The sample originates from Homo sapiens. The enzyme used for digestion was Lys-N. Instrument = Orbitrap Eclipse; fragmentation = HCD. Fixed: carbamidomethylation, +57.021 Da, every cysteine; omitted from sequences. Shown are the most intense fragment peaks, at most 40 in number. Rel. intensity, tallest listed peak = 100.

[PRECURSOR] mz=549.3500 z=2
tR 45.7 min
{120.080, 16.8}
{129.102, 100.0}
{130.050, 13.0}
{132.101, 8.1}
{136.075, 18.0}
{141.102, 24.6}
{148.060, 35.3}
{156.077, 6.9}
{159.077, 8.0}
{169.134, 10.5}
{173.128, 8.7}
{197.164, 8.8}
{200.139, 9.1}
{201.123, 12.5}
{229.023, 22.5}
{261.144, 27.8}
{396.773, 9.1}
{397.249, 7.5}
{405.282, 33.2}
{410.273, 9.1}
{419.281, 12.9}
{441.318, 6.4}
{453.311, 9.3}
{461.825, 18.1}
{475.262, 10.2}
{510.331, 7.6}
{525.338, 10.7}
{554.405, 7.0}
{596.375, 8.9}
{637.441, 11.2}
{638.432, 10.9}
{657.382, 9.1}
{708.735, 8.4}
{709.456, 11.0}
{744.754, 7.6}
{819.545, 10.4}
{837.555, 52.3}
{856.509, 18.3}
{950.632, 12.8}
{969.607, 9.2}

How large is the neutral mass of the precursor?
1096.685 Da. Working: subtract the proton mass 1.00728 from the m/z, then multiply by 2.

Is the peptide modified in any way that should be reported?
No, there is none to report.

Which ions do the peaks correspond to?
148.06 -> y1; 261.14 -> y2; 657.38 -> y6; 856.51 -> y8; 441.32 -> b4; 637.44 -> b6; 837.56 -> b8; 419.28 -> b8 2+; 950.63 -> b9; 130.05 -> y1-H2O; 819.55 -> b8-H2O; 410.27 -> b8-H2O 2+; 510.33 -> internal PVSLL

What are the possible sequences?
KIAKPVSLLE, very high

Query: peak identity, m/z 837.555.
The annotation at m/z 837.555 is b8, which stands for the first 8 residues (KIAKPVSL), charge 1+.